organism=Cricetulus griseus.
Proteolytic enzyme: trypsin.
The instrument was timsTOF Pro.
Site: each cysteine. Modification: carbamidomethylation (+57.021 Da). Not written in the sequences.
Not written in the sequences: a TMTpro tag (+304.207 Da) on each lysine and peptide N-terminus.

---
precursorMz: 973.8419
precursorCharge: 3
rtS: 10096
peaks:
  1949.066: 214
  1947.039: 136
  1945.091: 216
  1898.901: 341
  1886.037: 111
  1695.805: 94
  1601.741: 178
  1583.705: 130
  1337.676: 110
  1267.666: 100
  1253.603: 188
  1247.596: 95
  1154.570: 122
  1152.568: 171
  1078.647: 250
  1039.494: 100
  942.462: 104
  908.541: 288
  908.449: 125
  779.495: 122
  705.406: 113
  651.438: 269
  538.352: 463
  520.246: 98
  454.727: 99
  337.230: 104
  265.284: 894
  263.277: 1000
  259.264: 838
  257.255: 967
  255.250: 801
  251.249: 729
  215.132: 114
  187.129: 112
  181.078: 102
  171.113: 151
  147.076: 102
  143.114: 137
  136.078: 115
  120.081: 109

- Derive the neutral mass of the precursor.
  Take the m/z, subtract 1.00728, multiply what remains by 3, and you get 2918.504 Da.

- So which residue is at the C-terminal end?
  K, that is, lysine.

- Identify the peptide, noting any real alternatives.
    CIESNMLTDMTLQGIEQISK | secure, 99%

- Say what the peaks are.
  * 538.35 = y2
* 1898.90 = b14
* 908.54 = y5
* 651.44 = y3
* 1078.65 = y7
* 1152.57 = b7
* 1583.71 = b11-NH3
* 908.45 = b5
* 779.50 = y4
* 1039.49 = b6
* 1695.81 = b12-H2O

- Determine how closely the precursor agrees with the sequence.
  Expected m/z 973.8422; deviation -0.3 ppm.

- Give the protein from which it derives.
  DNA-directed RNA polymerase II subunit RPB1 (POLR2A, P11414), residues 1287 to 1306; the same sequence is also encoded elsewhere (other genes: 3).